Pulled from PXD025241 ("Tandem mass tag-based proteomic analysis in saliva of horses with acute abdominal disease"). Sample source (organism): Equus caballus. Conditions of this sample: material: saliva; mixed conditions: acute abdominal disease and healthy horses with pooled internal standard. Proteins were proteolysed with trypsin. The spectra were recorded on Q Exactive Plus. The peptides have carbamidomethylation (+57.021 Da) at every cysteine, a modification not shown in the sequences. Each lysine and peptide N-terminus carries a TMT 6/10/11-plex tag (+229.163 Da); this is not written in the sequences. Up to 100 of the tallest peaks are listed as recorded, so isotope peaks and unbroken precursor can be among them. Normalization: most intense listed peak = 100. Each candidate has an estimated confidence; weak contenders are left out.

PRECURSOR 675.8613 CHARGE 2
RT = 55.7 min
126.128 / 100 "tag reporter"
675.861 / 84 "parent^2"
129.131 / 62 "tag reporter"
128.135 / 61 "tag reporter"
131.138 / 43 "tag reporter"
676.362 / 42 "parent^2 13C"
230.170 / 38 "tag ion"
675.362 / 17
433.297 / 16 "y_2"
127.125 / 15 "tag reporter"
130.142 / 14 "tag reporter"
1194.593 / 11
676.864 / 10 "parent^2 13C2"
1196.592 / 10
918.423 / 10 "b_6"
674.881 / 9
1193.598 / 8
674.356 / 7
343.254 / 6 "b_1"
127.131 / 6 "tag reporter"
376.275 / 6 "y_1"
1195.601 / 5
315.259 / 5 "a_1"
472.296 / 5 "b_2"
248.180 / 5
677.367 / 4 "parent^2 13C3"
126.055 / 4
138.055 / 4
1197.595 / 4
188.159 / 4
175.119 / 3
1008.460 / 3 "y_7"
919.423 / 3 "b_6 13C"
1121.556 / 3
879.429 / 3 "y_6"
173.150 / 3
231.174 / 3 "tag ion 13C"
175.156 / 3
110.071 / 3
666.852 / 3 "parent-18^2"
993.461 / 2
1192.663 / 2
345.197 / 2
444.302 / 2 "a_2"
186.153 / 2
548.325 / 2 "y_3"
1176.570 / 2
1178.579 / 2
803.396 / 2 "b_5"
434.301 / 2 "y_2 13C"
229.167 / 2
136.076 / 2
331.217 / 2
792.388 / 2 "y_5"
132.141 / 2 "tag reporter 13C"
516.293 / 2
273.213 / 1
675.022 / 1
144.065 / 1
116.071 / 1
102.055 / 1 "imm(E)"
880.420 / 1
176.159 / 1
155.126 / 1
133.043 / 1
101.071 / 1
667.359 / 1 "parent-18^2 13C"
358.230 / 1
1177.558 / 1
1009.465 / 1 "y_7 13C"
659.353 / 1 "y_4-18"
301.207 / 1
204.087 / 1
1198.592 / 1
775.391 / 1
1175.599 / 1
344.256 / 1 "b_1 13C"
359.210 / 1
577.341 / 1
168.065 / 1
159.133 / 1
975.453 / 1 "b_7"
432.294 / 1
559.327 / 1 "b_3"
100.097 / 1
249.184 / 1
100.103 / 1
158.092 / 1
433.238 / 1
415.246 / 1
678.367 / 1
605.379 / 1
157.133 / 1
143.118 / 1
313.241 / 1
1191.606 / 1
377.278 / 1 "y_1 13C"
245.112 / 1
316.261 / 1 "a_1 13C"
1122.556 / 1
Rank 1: LESDEDGK
Estimated confidence: 98%
Modifications: only the fixed ones | Chemical formula: C51[13C]8H97N11[15N]2O22 | Theoretical neutral mass: 1349.7080 Da | Precursor mass error: +0.0 ppm | Share of listed intensity explained: 79% | Cleavages seen: 6 of 7 | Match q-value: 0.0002 | Cleavage: one end was not made by the enzyme | Residues whose order the peaks leave open: D4-E5